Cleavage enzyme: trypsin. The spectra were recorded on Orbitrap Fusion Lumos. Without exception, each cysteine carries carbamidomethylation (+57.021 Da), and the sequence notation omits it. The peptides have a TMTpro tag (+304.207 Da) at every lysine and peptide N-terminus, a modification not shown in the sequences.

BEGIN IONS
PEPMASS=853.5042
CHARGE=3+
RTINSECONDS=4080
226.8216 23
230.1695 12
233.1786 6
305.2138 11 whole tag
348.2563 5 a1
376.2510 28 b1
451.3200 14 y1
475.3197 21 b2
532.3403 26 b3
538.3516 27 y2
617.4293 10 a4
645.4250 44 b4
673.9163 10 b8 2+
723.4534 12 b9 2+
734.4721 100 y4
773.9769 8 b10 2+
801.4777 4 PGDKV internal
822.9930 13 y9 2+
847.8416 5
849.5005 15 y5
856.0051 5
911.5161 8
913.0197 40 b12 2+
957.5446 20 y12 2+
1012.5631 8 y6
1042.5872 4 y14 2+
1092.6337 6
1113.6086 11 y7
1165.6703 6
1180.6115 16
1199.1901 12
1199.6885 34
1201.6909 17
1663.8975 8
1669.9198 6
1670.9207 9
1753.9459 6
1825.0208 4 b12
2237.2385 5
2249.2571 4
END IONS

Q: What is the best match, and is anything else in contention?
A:
* AVGLPGDKVTYDPVSK - almost certain

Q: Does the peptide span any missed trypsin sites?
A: missed=1; after K8.